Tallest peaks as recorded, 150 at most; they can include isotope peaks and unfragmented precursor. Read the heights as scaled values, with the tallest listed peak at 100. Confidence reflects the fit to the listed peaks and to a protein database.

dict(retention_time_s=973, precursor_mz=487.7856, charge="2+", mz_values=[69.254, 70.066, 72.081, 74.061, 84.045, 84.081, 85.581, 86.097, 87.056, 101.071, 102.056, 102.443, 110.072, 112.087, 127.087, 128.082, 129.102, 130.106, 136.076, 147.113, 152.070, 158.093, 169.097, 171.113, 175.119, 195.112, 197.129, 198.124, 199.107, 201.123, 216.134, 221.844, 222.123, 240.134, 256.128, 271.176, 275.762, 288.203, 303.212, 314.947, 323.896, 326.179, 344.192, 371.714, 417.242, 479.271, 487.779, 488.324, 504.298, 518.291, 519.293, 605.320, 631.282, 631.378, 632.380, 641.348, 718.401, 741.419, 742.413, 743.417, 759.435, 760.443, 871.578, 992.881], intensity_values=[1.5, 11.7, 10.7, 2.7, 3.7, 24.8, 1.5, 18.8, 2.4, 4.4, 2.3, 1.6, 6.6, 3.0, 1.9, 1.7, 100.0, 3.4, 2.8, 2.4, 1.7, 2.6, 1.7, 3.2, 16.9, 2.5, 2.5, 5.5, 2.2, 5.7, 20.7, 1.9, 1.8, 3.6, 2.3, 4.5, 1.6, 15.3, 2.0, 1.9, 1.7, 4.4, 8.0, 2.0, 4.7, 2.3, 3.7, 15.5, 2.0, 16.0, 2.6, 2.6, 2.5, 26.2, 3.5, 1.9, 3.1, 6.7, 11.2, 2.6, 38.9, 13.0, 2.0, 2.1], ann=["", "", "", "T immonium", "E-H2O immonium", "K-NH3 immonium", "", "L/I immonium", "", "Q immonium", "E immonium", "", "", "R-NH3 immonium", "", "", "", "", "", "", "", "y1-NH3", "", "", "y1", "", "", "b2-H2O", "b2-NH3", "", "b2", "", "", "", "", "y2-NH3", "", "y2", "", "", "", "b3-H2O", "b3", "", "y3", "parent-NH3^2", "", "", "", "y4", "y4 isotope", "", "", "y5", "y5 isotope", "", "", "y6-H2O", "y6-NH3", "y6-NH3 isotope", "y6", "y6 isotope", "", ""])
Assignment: SKQLTELR
Confidence: very strong, 99%
PTMs: none
Molecular formula: C41H75N13O14
Calculated mass: 973.5556 Da
Share of listed intensity explained: 55%
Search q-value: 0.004
Organism: Pseudoramibacter alactolyticus
Order not fixed by the main ion series: S1-K2

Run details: Species listed for the study: Anaerostipes caccae and Pseudoramibacter alactolyticus. Recorded for this sample: material: cells; time: mid-exponential phase. The digest was prepared with trypsin. Peptides were fragmented with HCD and the spectra were recorded on Q Exactive.